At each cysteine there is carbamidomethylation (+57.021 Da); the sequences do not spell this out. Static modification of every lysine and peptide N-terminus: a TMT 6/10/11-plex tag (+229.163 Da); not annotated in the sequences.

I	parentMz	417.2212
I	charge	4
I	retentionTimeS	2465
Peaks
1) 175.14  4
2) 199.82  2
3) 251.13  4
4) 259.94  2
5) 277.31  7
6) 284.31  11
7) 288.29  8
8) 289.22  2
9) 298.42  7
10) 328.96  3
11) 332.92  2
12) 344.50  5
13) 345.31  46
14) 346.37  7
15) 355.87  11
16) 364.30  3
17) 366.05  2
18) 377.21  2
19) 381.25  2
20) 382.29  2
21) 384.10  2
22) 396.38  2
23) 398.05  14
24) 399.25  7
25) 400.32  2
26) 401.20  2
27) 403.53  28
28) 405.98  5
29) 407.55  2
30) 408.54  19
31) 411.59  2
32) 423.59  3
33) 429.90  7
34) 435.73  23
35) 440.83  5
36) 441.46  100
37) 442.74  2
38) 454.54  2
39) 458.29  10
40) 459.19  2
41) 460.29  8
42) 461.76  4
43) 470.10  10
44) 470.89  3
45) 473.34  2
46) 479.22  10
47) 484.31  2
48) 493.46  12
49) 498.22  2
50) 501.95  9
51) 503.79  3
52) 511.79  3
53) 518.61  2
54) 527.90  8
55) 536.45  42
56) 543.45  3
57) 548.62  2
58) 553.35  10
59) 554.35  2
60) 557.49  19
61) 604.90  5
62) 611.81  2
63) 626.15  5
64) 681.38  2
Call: DLHDQFQHQLR
Probability: 0.99
Mods: only the fixed ones
Chemical formula: C70[13C]4H113N22[15N]O21
Error: -1.7 ppm
Explained intensity: 52%
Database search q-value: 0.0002
From protein: Vacuolar protein sorting-associated protein 11 homolog (VPS11, Q9H270)
Residues: 879-889
Measured neutral mass: 1664.856 Da
Order not fixed by the main ion series: Q5-F6, H8-Q9
Peak assignments:
y(1)	175.14
y(2)	288.29
y(4)	553.35
y(7)(2+)	479.22
y(8)(2+)	536.45
y(9)(2+)	604.90
y(10)(3+)	441.46
b(1)	345.31
b(2)	458.29
b(4)(2+)	355.87
b(6)(2+)	493.46
b(7)(2+)	557.49
b(2)+i	459.19
y(4)+i	554.35

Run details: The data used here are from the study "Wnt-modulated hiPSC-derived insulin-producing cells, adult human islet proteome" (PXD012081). Taxonomy: Homo sapiens. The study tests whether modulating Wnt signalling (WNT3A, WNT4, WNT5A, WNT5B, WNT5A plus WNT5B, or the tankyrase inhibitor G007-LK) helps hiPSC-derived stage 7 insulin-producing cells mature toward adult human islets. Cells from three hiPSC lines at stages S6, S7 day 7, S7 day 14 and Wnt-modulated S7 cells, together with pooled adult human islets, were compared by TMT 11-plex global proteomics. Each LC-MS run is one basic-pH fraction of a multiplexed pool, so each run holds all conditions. Recorded for this sample: run type: fraction series; material: hiPSC-derived pancreatic endocrine cells and adult pancreatic islets (mixed in TMT pool); extract: basic pH reversed-phase peptide fraction. The proteins underwent trypsin digestion. Fragmentation was carried out by CID, with Orbitrap Fusion as the instrument. Fragments were measured at unit resolution, so match them within 0.5 m/z.